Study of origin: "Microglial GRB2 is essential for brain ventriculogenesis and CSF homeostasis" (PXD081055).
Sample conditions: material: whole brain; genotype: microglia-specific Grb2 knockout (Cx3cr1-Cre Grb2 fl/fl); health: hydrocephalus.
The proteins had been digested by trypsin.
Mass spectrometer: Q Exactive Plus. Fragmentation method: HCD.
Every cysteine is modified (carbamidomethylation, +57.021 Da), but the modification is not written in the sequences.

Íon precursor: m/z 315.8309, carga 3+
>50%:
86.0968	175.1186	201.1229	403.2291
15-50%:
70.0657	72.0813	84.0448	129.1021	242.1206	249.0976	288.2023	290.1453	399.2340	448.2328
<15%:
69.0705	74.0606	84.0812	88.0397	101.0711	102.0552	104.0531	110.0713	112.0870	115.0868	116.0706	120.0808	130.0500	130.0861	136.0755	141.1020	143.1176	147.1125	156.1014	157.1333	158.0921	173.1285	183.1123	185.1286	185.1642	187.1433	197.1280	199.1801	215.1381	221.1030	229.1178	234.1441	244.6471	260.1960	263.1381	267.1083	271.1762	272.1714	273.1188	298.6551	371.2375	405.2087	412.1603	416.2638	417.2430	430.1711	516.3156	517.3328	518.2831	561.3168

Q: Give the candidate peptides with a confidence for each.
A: EHYVELR
Confidence in the match: high, 98%

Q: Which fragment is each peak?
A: 72.0813 (imm. V), 84.0448 (imm. E-H2O), 86.0968 (imm. L/I), 102.0552 (a1), 110.0713 (imm. H), 112.0870 (imm. R-NH3), 136.0755 (imm. Y), 158.0921 (y1-NH3), 175.1186 (y1), 201.1229 (int. VE-CO), 229.1178 (int. VE), 249.0976 (b2-H2O), 263.1381 (int. YV), 267.1083 (b2), 271.1762 (y2-NH3), 288.2023 (y2), 399.2340 (y3-H2O), 412.1603 (b3-H2O), 417.2430 (y3), 430.1711 (b3), 516.3156 (y4)

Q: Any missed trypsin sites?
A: There are none.

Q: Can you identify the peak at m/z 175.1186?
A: m/z 175.1186: y1, the last residue (R), charge 1+.